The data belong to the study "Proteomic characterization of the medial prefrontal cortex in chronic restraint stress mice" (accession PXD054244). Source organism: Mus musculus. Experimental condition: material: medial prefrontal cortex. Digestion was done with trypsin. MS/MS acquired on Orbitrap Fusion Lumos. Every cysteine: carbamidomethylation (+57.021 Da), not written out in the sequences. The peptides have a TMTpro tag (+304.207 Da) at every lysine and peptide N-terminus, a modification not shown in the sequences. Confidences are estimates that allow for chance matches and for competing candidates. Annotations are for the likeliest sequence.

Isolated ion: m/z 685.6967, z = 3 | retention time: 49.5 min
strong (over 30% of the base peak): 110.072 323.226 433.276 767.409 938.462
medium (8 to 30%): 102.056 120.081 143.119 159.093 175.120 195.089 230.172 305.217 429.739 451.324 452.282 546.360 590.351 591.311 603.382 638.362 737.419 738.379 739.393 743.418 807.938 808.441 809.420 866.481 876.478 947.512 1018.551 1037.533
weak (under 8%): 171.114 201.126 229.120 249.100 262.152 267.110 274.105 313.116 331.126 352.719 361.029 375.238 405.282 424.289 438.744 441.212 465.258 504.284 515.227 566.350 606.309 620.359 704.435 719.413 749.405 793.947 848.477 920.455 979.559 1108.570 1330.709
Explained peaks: 175.120 y1 +R | 262.152 y2 +S | 375.238 y3 +L | 504.284 y4 +E | 591.311 y5 +S | 738.379 y6 +F | 809.420 y7 +A | 938.462 y8 +E | 1037.533 y9 +V | 1108.570 y10 +A | 433.276 b1 +Q | 546.360 b2 +I | 603.382 b3 +G | 704.435 b4 +T | 876.478 b6 +GD | 947.512 b7 +A | 1018.551 b8 +A | 920.455 y8-H2O | 405.282 a1 | 274.105 TGD internal | 331.126 GTGD internal | 102.056 Imm-E | 120.081 Imm-F | 305.217 whole tag
Ranking:
1. QIGTGDAAVEAFSELSR: 0.99
Modified residues: only the fixed ones; Elemental formula: C82[13C]7H144N22[15N]2O31; Share of listed intensity explained: 38%; Cleavages seen: 15 of 16; Species: Mus musculus